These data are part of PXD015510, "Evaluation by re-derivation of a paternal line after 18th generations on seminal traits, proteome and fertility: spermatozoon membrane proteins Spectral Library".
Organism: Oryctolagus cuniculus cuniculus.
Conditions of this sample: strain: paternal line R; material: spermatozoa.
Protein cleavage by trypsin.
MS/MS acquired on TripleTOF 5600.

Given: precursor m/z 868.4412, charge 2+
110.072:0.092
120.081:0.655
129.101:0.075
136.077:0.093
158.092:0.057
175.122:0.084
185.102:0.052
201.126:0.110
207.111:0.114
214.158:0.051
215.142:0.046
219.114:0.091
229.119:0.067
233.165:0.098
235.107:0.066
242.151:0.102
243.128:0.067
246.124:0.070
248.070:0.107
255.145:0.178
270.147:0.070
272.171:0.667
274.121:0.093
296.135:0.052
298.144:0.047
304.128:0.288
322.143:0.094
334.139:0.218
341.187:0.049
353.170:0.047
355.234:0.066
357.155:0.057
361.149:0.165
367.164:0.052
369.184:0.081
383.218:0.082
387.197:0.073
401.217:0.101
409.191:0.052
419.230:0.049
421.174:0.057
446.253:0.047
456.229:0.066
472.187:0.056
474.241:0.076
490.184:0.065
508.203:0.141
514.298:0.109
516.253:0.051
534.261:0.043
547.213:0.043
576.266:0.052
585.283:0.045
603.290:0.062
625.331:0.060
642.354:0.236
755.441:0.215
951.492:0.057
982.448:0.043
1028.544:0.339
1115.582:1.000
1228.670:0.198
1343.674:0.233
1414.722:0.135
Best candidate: SSFADISC[Carbamidomethyl]LLQIEPR
Probability correct: 0.99
Modified residues: carbamidomethylation on C8; Chemical formula: C75H122N20O25S; Error: +3.9 ppm; Matched intensity: 73%; Backbone bonds with an ion: 11 of 14; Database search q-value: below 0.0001; From protein: Mitochondrial import receptor subunit TOM34 (TOMM34, G1SIU6); Protein positions: 279-293; Taxon: Oryctolagus cuniculus; Precursor neutral mass: 1734.868 Da; Order taken from the database: S1-F3, C8-L9
Peaks accounted for:
| m/z | ion |
|---|---|
| 120.081 | imm(F) |
| 158.092 | y1-17 |
| 175.122 | y1 |
| 207.111 | internal SF-28 |
| 219.114 | internal FA |
| 229.119 | internal DI |
| 235.107 | internal SF |
| 242.151 | internal LQ |
| 248.070 | internal SC[Carbamidomethyl] |
| 255.145 | y2-17 |
| 272.171 | y2 |
| 274.121 | internal C[Carbamidomethyl]L |
| 304.128 | b3-18 |
| 322.143 | b3 |
| 334.139 | internal FAD |
| 355.234 | internal LLQ |
| 401.217 | y3 |
| 421.174 | internal SFAD |
| 474.241 | internal ISC[Carbamidomethyl]L |
| 490.184 | b5-18 |
| 508.203 | b5 |
| 514.298 | y4 |
| 625.331 | y5-17 |
| 642.354 | y5 |
| 755.441 | y6 |
| 1028.544 | y8 |
| 1115.582 | y9 |
| 1228.670 | y10 |
| 1343.674 | y11 |
| 1414.722 | y12 |